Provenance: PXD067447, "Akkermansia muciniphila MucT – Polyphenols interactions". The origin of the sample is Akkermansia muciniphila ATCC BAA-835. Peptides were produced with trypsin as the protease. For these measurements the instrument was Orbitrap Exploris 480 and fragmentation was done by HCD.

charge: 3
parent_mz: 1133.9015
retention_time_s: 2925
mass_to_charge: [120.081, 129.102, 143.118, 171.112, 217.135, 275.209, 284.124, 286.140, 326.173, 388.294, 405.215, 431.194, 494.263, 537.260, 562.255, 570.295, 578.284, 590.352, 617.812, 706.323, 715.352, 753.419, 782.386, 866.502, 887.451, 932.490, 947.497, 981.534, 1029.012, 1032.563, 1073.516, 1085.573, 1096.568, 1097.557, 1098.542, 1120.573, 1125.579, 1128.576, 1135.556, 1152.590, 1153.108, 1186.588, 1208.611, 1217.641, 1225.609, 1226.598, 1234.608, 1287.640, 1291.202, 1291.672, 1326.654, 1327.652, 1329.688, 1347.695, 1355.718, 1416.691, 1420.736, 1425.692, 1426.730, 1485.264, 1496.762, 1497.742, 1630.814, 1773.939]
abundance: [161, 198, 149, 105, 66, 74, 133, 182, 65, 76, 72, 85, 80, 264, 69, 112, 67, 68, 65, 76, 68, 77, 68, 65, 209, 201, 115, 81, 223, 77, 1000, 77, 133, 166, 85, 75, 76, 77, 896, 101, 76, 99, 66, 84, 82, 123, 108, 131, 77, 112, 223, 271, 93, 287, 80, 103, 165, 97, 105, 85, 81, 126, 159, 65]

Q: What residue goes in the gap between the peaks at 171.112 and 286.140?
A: A residue mass of 115.027, that of aspartate (D), matches the observed gap of 115.028.

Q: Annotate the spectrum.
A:
mz,ion
275.21,y2
388.29,y3
590.35,y5
753.42,y6
866.50,y7
981.53,y8
1096.57,y9
1225.61,y10
1326.65,y11
1425.69,y12
1496.76,y13
171.11,b2
286.14,b3
562.26,b5
1152.59,b20^2
129.10,y1-H2O
1208.61,y21-NH3^2
1029.01,b18-NH3^2
143.12,a2
326.17,int PDI
120.08,immonium F
1327.65,y11+i

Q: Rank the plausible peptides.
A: GLDFEEEFLQEKPDILAVTEDDLYSDIKK (confidence 99%)

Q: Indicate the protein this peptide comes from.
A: Cytidyltransferase-related domain protein (Amuc_1591, B2ULM4), residues 78 to 106.

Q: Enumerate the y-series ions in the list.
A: y2, y3, y5, y6, y7, y8, y9, y10, y11, y12 and y13.

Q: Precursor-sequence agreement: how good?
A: The error is +5.0 ppm, given a calculated m/z of 1133.8958.

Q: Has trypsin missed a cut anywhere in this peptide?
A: The peptide has 1, after K28.